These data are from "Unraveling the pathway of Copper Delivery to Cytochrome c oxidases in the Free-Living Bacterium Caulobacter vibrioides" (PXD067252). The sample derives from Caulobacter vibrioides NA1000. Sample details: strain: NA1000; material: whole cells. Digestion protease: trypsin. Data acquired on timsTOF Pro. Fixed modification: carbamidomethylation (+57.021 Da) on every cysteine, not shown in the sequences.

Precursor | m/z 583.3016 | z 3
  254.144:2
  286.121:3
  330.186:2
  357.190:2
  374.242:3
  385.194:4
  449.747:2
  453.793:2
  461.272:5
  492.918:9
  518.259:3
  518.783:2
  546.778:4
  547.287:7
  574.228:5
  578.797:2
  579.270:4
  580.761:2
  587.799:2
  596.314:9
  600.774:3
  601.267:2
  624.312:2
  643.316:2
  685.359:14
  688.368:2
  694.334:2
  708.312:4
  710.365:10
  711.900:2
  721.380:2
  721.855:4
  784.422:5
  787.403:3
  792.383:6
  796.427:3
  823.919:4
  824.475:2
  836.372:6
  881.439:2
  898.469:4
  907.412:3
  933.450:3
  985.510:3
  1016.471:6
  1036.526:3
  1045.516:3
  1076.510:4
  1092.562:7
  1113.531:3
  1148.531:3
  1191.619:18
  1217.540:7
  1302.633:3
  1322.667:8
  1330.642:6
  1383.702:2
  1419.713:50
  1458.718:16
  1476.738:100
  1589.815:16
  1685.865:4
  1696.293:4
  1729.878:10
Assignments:
ion	m/z
y3	374.242
y4	461.272
y6	685.359
y7	784.422
y8	898.469
y8 2+	449.747
y10	1092.562
y10 2+	546.778
y11	1191.619
y11 2+	596.314
y12	1322.667
y13	1419.713
y13 2+	710.365
y14	1476.738
y14 3+	492.918
y15	1589.815
y16 2+	823.919
y8-NH3	881.439
y11-NH3 2+	587.799
y14-H2O	1458.718
b11-H2O	1045.516
b16-H2O 2+	792.383
GPM internal	286.121
Candidate: TGIGPMVGHNVSHSNIK (confident, 99%)
Calculated mass: 1746.8835 Da
Precursor mass error: -0.3 ppm
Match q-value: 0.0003
Protein match: Large ribosomal subunit protein bL28 (rpmB, B8H0R5)
Position in protein: 8-24
Peptide ends: one end was not made by the enzyme
Residues whose order the peaks leave open: G8-H9, S12-H13, N15-K17